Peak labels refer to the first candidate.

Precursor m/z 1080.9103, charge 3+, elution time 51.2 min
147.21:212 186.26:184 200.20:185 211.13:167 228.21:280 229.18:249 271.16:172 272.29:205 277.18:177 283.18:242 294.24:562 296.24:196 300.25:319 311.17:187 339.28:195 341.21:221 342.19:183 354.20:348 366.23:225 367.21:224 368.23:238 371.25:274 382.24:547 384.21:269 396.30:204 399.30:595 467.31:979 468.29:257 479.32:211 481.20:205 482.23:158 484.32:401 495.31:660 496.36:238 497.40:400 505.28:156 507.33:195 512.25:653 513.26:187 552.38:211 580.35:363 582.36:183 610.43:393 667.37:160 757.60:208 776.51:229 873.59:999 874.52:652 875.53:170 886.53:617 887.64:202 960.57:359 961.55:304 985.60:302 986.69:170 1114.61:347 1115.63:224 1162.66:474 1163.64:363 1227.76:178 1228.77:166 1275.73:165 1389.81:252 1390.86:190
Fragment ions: 147.21 = y1; 294.24 = y2; 507.33 = y4; 776.51 = y7; 873.59 = y8; 960.57 = y9; 1162.66 = y11; 1275.73 = y12; 1389.81 = y13; 186.26 = b3; 300.25 = b4; 399.30 = b5; 200.20 = b5 2+; 512.25 = b6; 277.18 = y2-NH3; 283.18 = b4-NH3; 382.24 = b5-NH3; 495.31 = b6-NH3; 371.25 = a5; 484.32 = a6; 496.36 = b6-NH3 isotope; 513.26 = b6 isotope; 874.52 = y8 isotope; 1163.64 = y11 isotope; 1390.86 = y13 isotope
Likeliest peptide: GAGNVIPGGATLLFEVELINISDSPPTANVFK
Confidence in the match: strong
Precursor error: +0.4 ppm
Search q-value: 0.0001
Protein: peptidylprolyl isomerase (LOC413785, A0A7M7L612)
Residues: 125-156
Organism: Apis mellifera
Precursor neutral mass: 3239.709 Da

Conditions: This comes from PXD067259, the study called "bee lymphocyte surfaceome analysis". Species sampled: Apis mellifera. Experimental condition: material: hemocytes; extract: cell-surface tryptic shaving peptides. Enzymatic digestion was performed using trypsin. The measurements used Orbitrap Exploris 240 as the mass spectrometer and HCD for fragmentation. Expect fragment mass errors of up to 0.5 m/z.